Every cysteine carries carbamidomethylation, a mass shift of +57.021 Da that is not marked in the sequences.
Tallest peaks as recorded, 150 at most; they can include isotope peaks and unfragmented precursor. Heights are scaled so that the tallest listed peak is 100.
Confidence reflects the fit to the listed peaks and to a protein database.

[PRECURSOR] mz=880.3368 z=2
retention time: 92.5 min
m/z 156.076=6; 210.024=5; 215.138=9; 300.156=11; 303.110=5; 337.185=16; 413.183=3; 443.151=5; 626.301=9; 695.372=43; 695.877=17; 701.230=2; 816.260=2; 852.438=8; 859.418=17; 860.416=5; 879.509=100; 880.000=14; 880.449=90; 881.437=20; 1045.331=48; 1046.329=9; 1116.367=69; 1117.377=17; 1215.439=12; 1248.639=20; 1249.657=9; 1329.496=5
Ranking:
1) ELGMNVAGGDDEEGDDH, confident
Modifications: none
Molecular formula: C68H102N20O33S
Calculated mass: 1758.6639 Da
Error: -2.7 ppm
Bonds covered: 9 of 16
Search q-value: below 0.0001
Source protein: DNA-binding transcriptional regulator NtrC (glnG, Q88CY1)
Species: Pseudomonas putida
Residues the ladder does not order: E1-G3, G8-D10, G14-D16
Peak assignments:
1116.367,y11
1045.331,y10
1117.377,y11 iso1
1215.439,y12
300.156,b3
1046.329,y10 iso1
626.301,b6-H2O
215.138,a2
156.076,y1
443.151,y4
303.110,GMN internal
1329.496,y13
413.183,b4-H2O
816.260,y7
701.230,y6

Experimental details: The sample analysed here came from Pseudomonas putida KT2440. The sample: strain: PaW85 (KT2440 isogenic); material: whole cells; genotype: rluA deletion; medium: M9 glucose + casamino acids; time: mid-log phase. Enzymatic digestion was performed using trypsin. Measurements were performed with LTQ Orbitrap XL as the instrument.